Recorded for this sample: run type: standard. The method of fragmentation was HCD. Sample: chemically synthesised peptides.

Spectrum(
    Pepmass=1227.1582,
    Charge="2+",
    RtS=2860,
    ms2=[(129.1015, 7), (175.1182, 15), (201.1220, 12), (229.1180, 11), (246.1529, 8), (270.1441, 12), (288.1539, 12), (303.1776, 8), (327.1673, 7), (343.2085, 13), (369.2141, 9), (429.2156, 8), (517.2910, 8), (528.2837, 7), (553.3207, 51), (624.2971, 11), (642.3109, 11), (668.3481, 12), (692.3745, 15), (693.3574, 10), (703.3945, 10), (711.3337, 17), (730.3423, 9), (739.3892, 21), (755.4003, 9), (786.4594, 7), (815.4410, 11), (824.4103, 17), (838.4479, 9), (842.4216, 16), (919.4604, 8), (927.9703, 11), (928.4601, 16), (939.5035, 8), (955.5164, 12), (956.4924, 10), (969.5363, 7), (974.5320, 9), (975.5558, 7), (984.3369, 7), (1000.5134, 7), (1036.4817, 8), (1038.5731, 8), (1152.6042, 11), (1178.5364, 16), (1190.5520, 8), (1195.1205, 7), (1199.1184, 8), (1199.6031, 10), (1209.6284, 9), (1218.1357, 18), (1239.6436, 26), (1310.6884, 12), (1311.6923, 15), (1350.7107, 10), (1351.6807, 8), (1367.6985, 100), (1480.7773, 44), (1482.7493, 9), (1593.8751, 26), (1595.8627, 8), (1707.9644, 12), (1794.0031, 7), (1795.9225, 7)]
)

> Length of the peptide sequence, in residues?
A total of 24 residues.

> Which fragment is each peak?
175.12 y1 | 303.18 y2 | 553.32 y4 | 668.35 y5 | 739.39 y6 | 838.45 y7 | 1038.57 y9 | 1152.60 y10 | 1239.64 y11 | 1310.69 y12 | 1367.70 y13 | 1480.78 y14 | 1593.88 y15 | 1794.00 y17 | 969.54 y19²⁺ | 201.12 b2 | 288.15 b3 | 270.14 b3-H2O | 369.21 b4-H2O | 642.31 b7-H2O | 842.42 b9-H2O | 955.52 b10-H2O | 1218.14 precursor-H2O²⁺ | 229.12 internal-VE | 1311.69 y12 13C

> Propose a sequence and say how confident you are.
SISVEGSSLLIGASNSLVADHLQR
Confidence in the match: 0.99
Close rivals: none in contention

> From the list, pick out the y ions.
y1, y2, y4, y5, y6, y7, y9, y10, y11, y12, y13, y14, y15, y17 and y19.

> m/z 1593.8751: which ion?
The ion observed at m/z 1593.8751 is y15. It represents the last 15 residues (LIGASNSLVADHLQR), charge 1+.

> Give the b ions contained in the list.
b2 and b3.

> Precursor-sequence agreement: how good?
Theory gives m/z 1227.1534; the error is then +3.9 ppm.